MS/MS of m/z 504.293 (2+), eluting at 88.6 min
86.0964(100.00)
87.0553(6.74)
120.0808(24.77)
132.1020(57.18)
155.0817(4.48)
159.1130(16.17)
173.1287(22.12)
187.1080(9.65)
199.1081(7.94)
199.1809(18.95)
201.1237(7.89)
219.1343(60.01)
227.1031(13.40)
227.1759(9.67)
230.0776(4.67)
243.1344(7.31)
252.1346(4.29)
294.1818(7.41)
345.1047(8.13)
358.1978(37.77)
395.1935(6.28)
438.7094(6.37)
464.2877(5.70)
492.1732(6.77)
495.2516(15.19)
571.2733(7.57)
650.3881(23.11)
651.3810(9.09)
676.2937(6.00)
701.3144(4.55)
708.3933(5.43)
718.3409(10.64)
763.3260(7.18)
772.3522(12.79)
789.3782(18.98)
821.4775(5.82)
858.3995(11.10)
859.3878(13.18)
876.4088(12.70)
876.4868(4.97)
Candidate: SVLGPPVPEI (0.99)
Molecular formula: C47H78N10O14
Calculated monoisotopic mass: 1006.5699 Da
Intensity explained: 49%
Bonds covered: 4 of 9
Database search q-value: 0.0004
Organism: Homo sapiens
Observed mass: 1006.571 Da
Stretches of unproven order: S1-V2, G4-V7, P8-E9
Ions assigned:
86.0964(100.00) "immonium L/I"
87.0553(6.74) "?"
120.0808(24.77) "?"
132.1020(57.18) "y1"
155.0817(4.48) "int GP"
159.1130(16.17) "a2"
173.1287(22.12) "?"
187.1080(9.65) "b2"
199.1081(7.94) "int PE-CO"
199.1809(18.95) "?"
201.1237(7.89) "?"
219.1343(60.01) "?"
227.1031(13.40) "int PE"
227.1759(9.67) "?"
230.0776(4.67) "?"
243.1344(7.31) "y2-H2O"
252.1346(4.29) "int GPP"
294.1818(7.41) "int PPV"
345.1047(8.13) "?"
358.1978(37.77) "y3"
395.1935(6.28) "?"
438.7094(6.37) "?"
464.2877(5.70) "?"
492.1732(6.77) "?"
495.2516(15.19) "?"
571.2733(7.57) "?"
650.3881(23.11) "b7"
651.3810(9.09) "?"
676.2937(6.00) "?"
701.3144(4.55) "?"
708.3933(5.43) "y7"
718.3409(10.64) "?"
763.3260(7.18) "?"
772.3522(12.79) "?"
789.3782(18.98) "?"
821.4775(5.82) "y8"
858.3995(11.10) "?"
859.3878(13.18) "?"
876.4088(12.70) "?"
876.4868(4.97) "b9"
Apparently also in the isolation window: LLDDNFASI, charge 2, m/z 504.26; its peaks: y2 219.1343, b2 227.1759, b5 571.2733, b6 718.3409, b7 789.3782, b8 876.4088

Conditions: The sample was obtained from Homo sapiens. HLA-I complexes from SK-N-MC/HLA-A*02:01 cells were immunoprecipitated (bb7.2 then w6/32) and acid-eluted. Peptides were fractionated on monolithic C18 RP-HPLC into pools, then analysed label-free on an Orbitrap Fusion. Conditions of this sample: run type: fraction series; strain: SK-N-MC expressing HLA-A*02:01; material: cells; health: Ewing sarcoma; treatment: interferon gamma; dose: 100 IU/mL; time: 24 h; extract: HLA class I peptides (bb7.2 immunoprecipitation); fraction: 4. Note that the peptides were measured with no protease digestion. The instrument was Orbitrap Fusion, and the fragmentation method was HCD.